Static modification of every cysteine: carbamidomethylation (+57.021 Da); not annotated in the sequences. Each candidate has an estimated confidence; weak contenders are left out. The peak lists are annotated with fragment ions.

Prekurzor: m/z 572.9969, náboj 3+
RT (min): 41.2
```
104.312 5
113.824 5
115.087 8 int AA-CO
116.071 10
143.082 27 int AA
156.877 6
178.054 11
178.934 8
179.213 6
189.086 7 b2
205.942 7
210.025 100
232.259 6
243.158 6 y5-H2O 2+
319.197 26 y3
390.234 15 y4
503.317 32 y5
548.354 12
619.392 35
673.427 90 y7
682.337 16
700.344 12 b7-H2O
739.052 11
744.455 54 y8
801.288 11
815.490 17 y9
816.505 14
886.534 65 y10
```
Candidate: STLTDSLIAAAGIIATAK - fairly confident, 90%
Monoisotopic mass: 1715.9669 Da | Mass error: +1.1 ppm | Intensity explained: 58% | Bonds covered: 8 of 17 | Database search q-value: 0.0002 | Protein's organism: Acanthamoeba castellanii | Residues whose order the peaks leave open: S1-T2, L3-I8, G12-I13, T16-K18

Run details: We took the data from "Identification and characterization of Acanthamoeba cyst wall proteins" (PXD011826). The sample was obtained from Acanthamoeba castellanii str. Neff. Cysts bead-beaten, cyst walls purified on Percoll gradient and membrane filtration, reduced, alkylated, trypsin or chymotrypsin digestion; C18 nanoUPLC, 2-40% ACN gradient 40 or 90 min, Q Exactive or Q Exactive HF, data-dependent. Proteins were cut into peptides with trypsin.